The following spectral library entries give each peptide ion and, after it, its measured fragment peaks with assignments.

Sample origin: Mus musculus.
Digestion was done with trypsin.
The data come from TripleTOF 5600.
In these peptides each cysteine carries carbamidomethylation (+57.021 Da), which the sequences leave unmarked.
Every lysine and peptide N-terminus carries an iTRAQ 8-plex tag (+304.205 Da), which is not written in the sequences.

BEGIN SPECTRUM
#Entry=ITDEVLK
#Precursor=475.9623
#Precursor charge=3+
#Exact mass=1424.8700
M/Z	Abund %	Annotation
136.076	17.0
141.096	11.0
143.103	20.0
145.108	17.2
147.110	17.7
158.083	9.7
160.087	58.3
162.094	20.4
163.100	7.1
171.058	20.4
172.124	8.0
201.185	50.4
203.184	18.0
205.192	9.0
213.087	10.0
219.195	31.0
221.197	13.3
245.079	12.0
305.212	38.0	tag ion
317.202	10.7
362.233	20.7
404.271	7.6
418.292	24.4	b1
418.305	10.7
420.241	29.0
451.315	100.0	y1
461.304	8.6
481.309	9.2
509.301	12.0
533.320	14.6
548.372	13.0
564.398	21.3	y2
564.416	10.3
580.340	7.6
634.376	25.7	b3
637.366	11.0
735.426	8.0
748.393	13.0
763.413	44.3	b4
862.485	18.3	b5
END SPECTRUM
Estimated confidence: fairly high, 90%
Runners-up: LSEDIIK, very low, 10%

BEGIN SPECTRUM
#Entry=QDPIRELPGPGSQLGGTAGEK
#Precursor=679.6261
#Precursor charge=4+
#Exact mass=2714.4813
M/Z	Abund %	Annotation
110.071	20.2
141.097	36.5
143.098	19.0
143.108	19.0
145.097	19.0
147.109	42.5
155.082	26.9
159.105	23.5
160.087	57.5
162.095	30.2
163.101	23.0
201.180	77.9
203.184	33.6
205.193	20.2
219.185	28.3
219.195	28.3
221.196	23.8
305.209	31.9
323.226	20.2
451.316	64.9	y1
548.295	100.0	b2
548.312	30.4
578.834	22.4	b7^2+
604.361	19.1
637.356	20.2
637.390	50.4	y3
708.425	29.1	y4
763.452	25.5
905.487	21.6	y7-H2O
923.496	32.5	y7
986.546	28.3
1043.570	25.8	b6
1132.603	21.3
1310.695	40.3
1310.744	66.6	b9
1464.807	31.3	b11
1533.824	25.8	b12-H2O
1551.835	22.4	b12
1679.906	26.9	b13
1717.829	22.2
END SPECTRUM
Estimated confidence: high, 99%

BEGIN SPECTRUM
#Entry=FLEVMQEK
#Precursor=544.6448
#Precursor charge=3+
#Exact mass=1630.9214
M/Z	Abund %	Annotation
104.054	14.6	imm(M)
110.072	15.0
141.099	13.7
143.100	8.4
143.110	11.6
145.100	13.0
145.109	9.9
147.107	13.3
159.105	8.8
160.089	15.5
171.059	30.3
201.184	59.0
203.183	19.7
205.190	11.5
219.194	31.1
221.195	9.7
228.234	9.3
229.125	8.3
305.214	24.5	tag ion
323.218	9.3
345.712	10.5	y3-H2O^2+
424.273	12.4
424.291	18.2	a1
451.271	8.3
451.318	73.3	y1
452.277	86.0	b1
537.361	17.4	a2
562.330	8.3
565.362	49.8	b2
580.355	32.4	y2
666.411	14.1	a3
691.378	16.7
691.398	13.6	y3-NH3
694.386	55.1
694.408	100.0	b3
694.434	33.5
765.468	11.0
793.460	30.6
793.485	43.9	b4
839.464	9.7	y4
END SPECTRUM
Estimated confidence: high, 99%

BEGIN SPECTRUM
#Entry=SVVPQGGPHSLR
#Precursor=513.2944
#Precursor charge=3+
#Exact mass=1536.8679
M/Z	Abund %	Annotation
110.074	10.9	imm(H)
143.103	16.8
147.109	9.4
156.100	26.1
157.101	19.7
158.085	9.3
158.110	30.2
159.104	16.3
160.089	100.0
160.116	58.4
161.109	15.6
162.097	42.9
163.097	14.8
163.112	13.2
175.121	11.9	y1
190.123	19.9
226.118	15.0
235.119	11.4
305.210	11.4	tag ion
362.228	10.9
364.245	13.1	a1
374.232	49.0
375.244	13.0
376.236	10.5
392.240	62.0	b1
392.261	11.1
463.304	16.0
463.319	13.0	a2
473.292	20.1
473.309	9.4	b2-H2O
491.309	55.4	b2
590.380	22.9	b3
609.348	15.6	y5
723.383	35.2	y7
723.417	14.1
736.435	10.9
851.448	20.7	y8
913.445	9.8
948.504	51.3	y9
1025.600	11.2
END SPECTRUM
Estimated confidence: high, 99%

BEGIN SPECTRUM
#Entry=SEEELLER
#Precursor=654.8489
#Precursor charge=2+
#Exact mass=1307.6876
M/Z	Abund %	Annotation
158.081	5.9
158.094	5.2	y1-NH3
159.106	3.5
160.088	31.3
162.095	9.2
163.101	3.0
175.118	11.0	y1
189.999	7.4
201.184	6.1
392.245	3.7	b1
466.273	3.3
521.285	3.3	b2
530.321	5.0	y4
562.315	3.3
650.335	3.5	b3
659.379	7.6	y5
693.355	3.3
750.358	3.4
750.380	4.8
779.367	8.1	b4
788.406	4.5	y6
864.455	2.7	a5
892.428	2.8
892.465	4.8	b5
917.465	6.3	y7
986.478	2.7
1004.483	29.5
1004.519	8.6
1005.466	3.0
1090.491	3.0
1142.568	3.3
1149.599	3.1
1160.577	3.0
1164.579	2.8
1164.616	4.2
1166.579	3.2
1167.575	3.8
1168.618	3.3
1290.692	3.5
1308.691	100.0	parent
END SPECTRUM
Estimated confidence: high, 99%